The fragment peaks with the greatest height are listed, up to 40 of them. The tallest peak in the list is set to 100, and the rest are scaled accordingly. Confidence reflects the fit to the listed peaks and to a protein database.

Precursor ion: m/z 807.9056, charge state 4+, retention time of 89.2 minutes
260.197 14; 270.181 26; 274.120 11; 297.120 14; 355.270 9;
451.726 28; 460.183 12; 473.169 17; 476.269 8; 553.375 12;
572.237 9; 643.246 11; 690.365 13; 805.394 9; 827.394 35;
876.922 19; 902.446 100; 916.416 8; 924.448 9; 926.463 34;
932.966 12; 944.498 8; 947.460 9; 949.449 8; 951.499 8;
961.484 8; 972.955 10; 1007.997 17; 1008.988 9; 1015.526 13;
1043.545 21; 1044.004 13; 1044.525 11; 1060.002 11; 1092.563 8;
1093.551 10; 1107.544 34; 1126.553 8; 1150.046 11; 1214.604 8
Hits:
1) VGIIGISQYAQEALGDVVYAQLPDVDTDLK + a calcium ion in place of two protons (+37.947 Da) (site open), 0.40
2) another sequence or form, 0.60
Labelled peaks:
260.197 14 (y2); 270.181 26 (b3); 274.120 11 (?); 297.120 14 (?); 355.270 9 (?);
451.726 28 (y8 2+); 460.183 12 (?); 473.169 17 (?); 476.269 8 (y4); 553.375 12 (b6);
572.237 9 (?); 643.246 11 (?); 690.365 13 (y6); 805.394 9 (y7); 827.394 35 (?);
876.922 19 (?); 902.446 100 (y8); 916.416 8 (?); 924.448 9 (?); 926.463 34 (?);
932.966 12 (?); 944.498 8 (?); 947.460 9 (?); 949.449 8 (?); 951.499 8 (?);
961.484 8 (?); 972.955 10 (?); 1007.997 17 (?); 1008.988 9 (?); 1015.526 13 (y9);
1043.545 21 (?); 1044.004 13 (?); 1044.525 11 (?); 1060.002 11 (?); 1092.563 8 (?);
1093.551 10 (?); 1107.544 34 (?); 1126.553 8 (y10-NH3); 1150.046 11 (?); 1214.604 8 (?)

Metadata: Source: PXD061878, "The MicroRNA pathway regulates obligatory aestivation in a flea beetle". This one is from Psylliodes chrysocephalus. Sample details: material: whole body, adult females (pool of 4). Digest: trypsin. Precursors were fragmented using HCD; instrument: Q Exactive.